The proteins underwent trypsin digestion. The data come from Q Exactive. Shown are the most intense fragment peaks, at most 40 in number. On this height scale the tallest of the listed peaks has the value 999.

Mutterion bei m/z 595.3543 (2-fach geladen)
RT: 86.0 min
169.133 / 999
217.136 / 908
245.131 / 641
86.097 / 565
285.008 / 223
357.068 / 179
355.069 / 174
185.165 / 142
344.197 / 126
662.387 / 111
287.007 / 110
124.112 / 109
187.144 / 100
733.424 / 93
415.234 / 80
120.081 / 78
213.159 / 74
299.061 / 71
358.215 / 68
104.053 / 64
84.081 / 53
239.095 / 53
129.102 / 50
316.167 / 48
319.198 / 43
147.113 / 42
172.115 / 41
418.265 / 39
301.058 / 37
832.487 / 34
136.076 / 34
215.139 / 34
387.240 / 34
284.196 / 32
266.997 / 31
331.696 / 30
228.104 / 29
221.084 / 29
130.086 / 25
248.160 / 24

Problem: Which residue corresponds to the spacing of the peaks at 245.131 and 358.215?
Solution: It works out to 113.084, which fits leucine or isoleucine (L/I) (residue mass 113.084).

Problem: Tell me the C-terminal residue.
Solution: K = lysine.

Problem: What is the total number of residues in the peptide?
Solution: 11 residues in total.

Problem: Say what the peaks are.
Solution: 147.113 y1 +K | 248.160 y2 +T | 319.198 y3 +A | 418.265 y4 +V | 662.387 y6 +PF | 331.696 y6²⁺ | 733.424 y7 +A | 832.487 y8 +V | 245.131 b2 +IM | 358.215 b3 +L | 129.102 y1-H2O | 130.086 y1-NH3 | 217.136 a2 | 185.165 internal-LV-CO | 213.159 internal-LV | 284.196 internal-LVA | 316.167 internal-APF | 344.197 internal-MLV | 415.234 internal-MLVA | 84.081 Imm-K-NH3 | 86.097 Imm-L/I | 104.053 Imm-M | 120.081 Imm-F

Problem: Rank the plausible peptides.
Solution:
#1 IMLVAPFVATK | almost certain, 99%

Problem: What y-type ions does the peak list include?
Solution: y1, y2, y3, y4, y6, y7 and y8.

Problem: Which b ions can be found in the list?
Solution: b2 and b3.

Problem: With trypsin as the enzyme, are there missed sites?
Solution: No site was missed.

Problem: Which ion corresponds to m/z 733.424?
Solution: m/z 733.424 is y7: the last 7 residues (APFVATK), charge 1+.